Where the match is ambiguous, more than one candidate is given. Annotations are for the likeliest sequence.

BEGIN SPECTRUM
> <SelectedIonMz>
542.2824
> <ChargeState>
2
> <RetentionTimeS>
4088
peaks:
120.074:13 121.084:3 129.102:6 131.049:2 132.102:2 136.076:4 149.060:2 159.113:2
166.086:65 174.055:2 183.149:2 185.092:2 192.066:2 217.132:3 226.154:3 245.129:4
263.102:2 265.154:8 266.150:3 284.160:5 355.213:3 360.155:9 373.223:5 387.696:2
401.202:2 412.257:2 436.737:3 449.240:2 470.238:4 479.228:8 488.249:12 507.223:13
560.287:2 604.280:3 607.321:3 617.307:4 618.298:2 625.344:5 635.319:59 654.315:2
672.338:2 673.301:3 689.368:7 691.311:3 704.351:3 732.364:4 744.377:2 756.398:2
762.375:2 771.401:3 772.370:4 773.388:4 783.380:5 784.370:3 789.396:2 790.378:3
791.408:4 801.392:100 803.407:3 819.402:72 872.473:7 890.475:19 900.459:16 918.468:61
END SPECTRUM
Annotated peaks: 801.392 b7-H2O+ | 819.402 b7+ | 166.086 y1+ | 918.468 b8+ | 635.319 b5+ | 890.475 a8+ | 900.459 b8-H2O+ | 507.223 internal PFDF | 488.249 b4+ | 360.155 internal PFD | 265.154 y2+ | 284.160 internal PSV | 373.223 b3+ | 791.408 a7+ | 470.238 b4-H2O+ | 732.364 b6+ | 617.307 b5-H2O+ | 245.129 internal PF | 266.150 internal PSV-H2O | 355.213 b3-H2O+ | 604.280 internal PFDFP | 607.321 a5+ | 226.154 b2+ | 691.311 internal PFDFPS | 217.132 internal PF-CO | 185.092 internal PS | 401.202 b7-H2O++ | 449.240 y4+ | 263.102 internal FD
Possible peptides:
* KPFDFPSVF (99%)
Formula: C55H74N10O13; Precursor error: +6.1 ppm; Explained intensity: 80%; Backbone bonds with an ion: 7 of 8; Taxon: Homo sapiens; Measured neutral mass: 1082.550 Da; Order not fixed by the main ion series: K1-P2

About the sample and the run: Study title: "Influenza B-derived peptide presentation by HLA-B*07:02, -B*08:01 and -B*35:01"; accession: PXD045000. Origin (species): Homo sapiens. Sample conditions: strain: C1R.B*35:01; material: B-lymphoblastoid cells; genotype: transfected with HLA-B*35:01; treatment: uninfected; extract: HLA class I peptides immunopurified with W6/32 antibody; fraction: pool 8. The peptides were analyzed without enzymatic digestion. Instrument used: Q Exactive.